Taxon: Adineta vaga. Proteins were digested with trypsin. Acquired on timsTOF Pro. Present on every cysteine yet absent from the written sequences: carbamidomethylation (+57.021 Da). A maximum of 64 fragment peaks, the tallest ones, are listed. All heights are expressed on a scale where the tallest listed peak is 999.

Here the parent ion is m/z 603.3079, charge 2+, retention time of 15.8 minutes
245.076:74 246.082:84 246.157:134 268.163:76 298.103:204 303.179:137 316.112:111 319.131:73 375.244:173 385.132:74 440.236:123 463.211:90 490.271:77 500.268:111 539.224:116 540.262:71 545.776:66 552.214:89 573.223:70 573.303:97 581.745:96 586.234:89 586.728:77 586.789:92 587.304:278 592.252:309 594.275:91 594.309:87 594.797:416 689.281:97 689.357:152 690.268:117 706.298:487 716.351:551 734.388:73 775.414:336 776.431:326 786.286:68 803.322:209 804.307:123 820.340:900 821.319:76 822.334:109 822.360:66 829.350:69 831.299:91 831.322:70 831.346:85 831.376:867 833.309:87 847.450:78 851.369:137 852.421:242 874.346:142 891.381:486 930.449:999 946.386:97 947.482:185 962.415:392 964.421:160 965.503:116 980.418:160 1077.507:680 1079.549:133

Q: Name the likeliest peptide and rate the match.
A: KFVDEFHQR (firm)

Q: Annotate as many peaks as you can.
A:
  930.449 y7
  831.376 y6
  1077.507 y8
  716.351 y5
  594.797 prec-NH3++
  587.304 y4
  375.244 b3
  303.179 y2
  440.236 y3
  594.309 prec-H2O++
  490.271 b4

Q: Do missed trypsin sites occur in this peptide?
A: Missed cleavages: 1; C-terminal to K1.

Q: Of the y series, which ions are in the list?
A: y2, y3, y4, y5, y6, y7 and y8.

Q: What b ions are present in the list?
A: b3 and b4.